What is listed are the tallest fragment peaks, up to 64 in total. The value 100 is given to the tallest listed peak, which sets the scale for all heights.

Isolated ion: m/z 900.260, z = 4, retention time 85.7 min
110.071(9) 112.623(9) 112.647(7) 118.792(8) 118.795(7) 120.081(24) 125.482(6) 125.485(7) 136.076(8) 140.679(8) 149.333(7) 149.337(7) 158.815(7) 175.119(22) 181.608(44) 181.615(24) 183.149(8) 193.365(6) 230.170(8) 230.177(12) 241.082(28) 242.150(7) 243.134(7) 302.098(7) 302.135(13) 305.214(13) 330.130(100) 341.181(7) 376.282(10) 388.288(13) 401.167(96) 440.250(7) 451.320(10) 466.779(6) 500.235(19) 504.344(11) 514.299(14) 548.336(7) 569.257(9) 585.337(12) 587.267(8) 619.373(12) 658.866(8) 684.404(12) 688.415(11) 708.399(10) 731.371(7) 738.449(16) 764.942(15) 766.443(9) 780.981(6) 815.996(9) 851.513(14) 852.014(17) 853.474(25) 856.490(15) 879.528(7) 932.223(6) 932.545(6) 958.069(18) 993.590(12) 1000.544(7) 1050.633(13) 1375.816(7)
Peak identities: 175.119 y1 | 514.299 y4 | 585.337 y5 | 684.404 y6 | 856.490 y8 | 1375.816 y10 | 688.415 y10++ | 815.996 y13++ | 851.513 y14++ | 958.069 y17++ | 993.590 y18++ | 330.130 b3 | 401.167 b4 | 500.235 b5 | 587.267 b6 | 241.082 b2-H2O | 569.257 b6-H2O | 302.135 a3 | 242.150 internal-AAV | 243.134 internal-IE | 504.344 internal-AK[+304.2071] | 548.336 internal-K[+304.2071]D | 619.373 internal-AK[+304.2071]D | 738.449 internal-SFAK[+304.2071] | 766.443 internal-FAK[+304.2071]D | 120.081 imm F | 305.214 cleaved tag | 852.014 y14++ iso1
Putative peptide: [+42.0106]-TDAAVSFAK[+304.2071]DFLAGGVAAAISK[+304.2071]TAVAPIER (confidence 0.90)
Matched intensity: 60%
Bonds covered: 14 of 29
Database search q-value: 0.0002
Source protein: ADP/ATP translocase 2 (SLC25A5, P05141)
Protein's organism: Homo sapiens
Order taken from the database: T1-A3, F7-L12, G14-V16, A18-I20, S21-K22, T23-A24, P27-E29

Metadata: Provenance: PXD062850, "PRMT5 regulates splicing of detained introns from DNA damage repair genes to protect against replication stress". Species sampled: Homo sapiens. The sample: material: Merkel cell carcinoma cells. Peptides were produced with trypsin as the protease. Spectra were acquired by HCD fragmentation; the instrument was Orbitrap Eclipse.